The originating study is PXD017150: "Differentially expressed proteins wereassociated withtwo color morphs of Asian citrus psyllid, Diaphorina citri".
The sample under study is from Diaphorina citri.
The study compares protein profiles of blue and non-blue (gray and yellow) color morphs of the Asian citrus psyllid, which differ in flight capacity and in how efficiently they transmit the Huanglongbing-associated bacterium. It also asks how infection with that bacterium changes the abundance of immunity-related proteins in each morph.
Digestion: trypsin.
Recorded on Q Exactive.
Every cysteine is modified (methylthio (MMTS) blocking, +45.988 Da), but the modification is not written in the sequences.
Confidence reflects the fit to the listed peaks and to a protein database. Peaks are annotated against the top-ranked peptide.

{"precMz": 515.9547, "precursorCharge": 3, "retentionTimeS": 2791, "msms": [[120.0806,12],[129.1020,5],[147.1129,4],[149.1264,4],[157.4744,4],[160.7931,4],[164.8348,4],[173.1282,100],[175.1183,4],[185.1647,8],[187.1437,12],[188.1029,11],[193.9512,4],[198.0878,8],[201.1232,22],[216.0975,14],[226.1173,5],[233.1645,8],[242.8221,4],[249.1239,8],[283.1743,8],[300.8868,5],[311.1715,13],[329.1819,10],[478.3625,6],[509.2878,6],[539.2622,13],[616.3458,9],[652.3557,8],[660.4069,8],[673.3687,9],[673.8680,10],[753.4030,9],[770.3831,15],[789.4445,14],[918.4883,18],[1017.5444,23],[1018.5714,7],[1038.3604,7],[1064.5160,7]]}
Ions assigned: 147.1129 [y1 +K], 660.4069 [y6], 789.4445 [y7 +E], 918.4883 [y8 +E], 1017.5444 [y9 +V], 509.2878 [y9++], 616.3458 [y11++ +TI], 673.3687 [y12++ +N], 201.1232 [b2 +SL], 129.1020 [y1-H2O], 173.1282 [a2], 188.1029 [internal-NT-CO], 198.0878 [internal-NT-H2O], 216.0975 [internal-NT], 311.1715 [internal-LNT-H2O], 329.1819 [internal-LNT], 673.8680 [y12++ isotope]
Suggested sequence: SLNTIVEEANKLSK, near certain
Modified residues: none; Elemental formula: C66H116N18O24; Calculated monoisotopic mass: 1544.8410 Da; Share of listed intensity explained: 63%; Measured neutral mass: 1544.842 Da